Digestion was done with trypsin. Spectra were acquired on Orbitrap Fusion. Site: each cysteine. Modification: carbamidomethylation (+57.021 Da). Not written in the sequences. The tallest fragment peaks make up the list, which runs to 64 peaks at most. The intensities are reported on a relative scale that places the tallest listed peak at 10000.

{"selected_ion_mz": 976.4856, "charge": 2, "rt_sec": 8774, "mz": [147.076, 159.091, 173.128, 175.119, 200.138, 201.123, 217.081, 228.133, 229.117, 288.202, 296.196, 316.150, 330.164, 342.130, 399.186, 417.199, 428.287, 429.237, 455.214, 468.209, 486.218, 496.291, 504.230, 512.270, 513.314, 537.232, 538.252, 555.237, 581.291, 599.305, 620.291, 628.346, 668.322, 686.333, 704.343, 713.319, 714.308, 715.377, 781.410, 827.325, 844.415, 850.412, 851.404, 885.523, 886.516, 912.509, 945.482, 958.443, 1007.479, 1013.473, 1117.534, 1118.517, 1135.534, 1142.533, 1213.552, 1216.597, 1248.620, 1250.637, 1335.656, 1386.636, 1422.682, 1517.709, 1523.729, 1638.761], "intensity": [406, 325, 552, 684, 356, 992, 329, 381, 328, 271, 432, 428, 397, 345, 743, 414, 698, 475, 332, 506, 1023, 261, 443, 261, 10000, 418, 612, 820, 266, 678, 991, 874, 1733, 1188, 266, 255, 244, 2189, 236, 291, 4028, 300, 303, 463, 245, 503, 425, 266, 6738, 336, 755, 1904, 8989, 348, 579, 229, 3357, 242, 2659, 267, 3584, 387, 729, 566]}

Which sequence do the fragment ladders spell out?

The precursor has m/z 976.4856 and charge 2+, which gives a neutral mass of 1950.957 Da.

The y-ion series, read from the C-terminus, with a start of 19.018 (water plus a proton):
y1 175.119: +156.101 = R
y2 288.202: +113.083 = L/I
y4 513.314: +225.112 = a gap (could be P + Q, in either order)
y5 628.346: +115.032 = D
y6 715.377: +87.031 = S
y7 844.415: +129.038 = E
y8 1007.479: +163.064 = Y
y9 1135.534: +128.055 = Q
y10 1248.620: +113.086 = L/I
y11 1335.656: +87.036 = S
y12 1422.682: +87.026 = S
y13 1523.729: +101.047 = T
y14 1638.761: +115.032 = D
Last y ion to whole peptide (MH+): 313.20 = residues not identified by this step

b-ion series, N-terminus onward, starting at 1.007 (a proton):
b2 201.123: +200.116 = a gap (could be L/I + S, or T + V, in either order)
b4 429.237: +228.114 = a gap (could be D + L/I, or E + V, in either order)
b(n) 704.343: +275.106 = a gap (could be M(+15.99) + Q, in either order)
b(n) 945.482: +241.139 = a gap (could be L/I + Q, in either order)

Joining the ladders at b 201.123 and y 1638.761: 113.09 = L/I

These singly charged ions give only part of the sequence: [gap 200.116]LDTSSLQYESD[gap 225.112]LR. Each L may be isoleucine.

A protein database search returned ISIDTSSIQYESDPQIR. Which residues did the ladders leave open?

- IS: calculated 200.116, observed 200.116
- PQ: calculated 225.111, observed 225.112
The whole peptide comes to 1950.953 Da, against 1950.957 measured.

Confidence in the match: 99%
Fragment matches: 175.119 [y1], 288.202 [y2], 513.314 [y4], 628.346 [y5], 715.377 [y6], 844.415 [y7], 1007.479 [y8], 1135.534 [y9], 1248.620 [y10], 1335.656 [y11], 668.322 [y11 2+], 1422.682 [y12], 1523.729 [y13], 1638.761 [y14], 201.123 [b2], 429.237 [b4], 704.343 [b7], 945.482 [b9], 496.291 [y4-NH3], 1117.534 [y9-H2O], 1118.517 [y9-NH3], 296.196 [b3-H2O], 512.270 [b5-H2O], 599.305 [b6-H2O], 686.333 [b7-H2O], 173.128 [a2], 217.081 [DT internal], 229.117 [ID internal], 316.150 [SID internal], 330.164 [IDT internal], 417.199 [SIDT internal]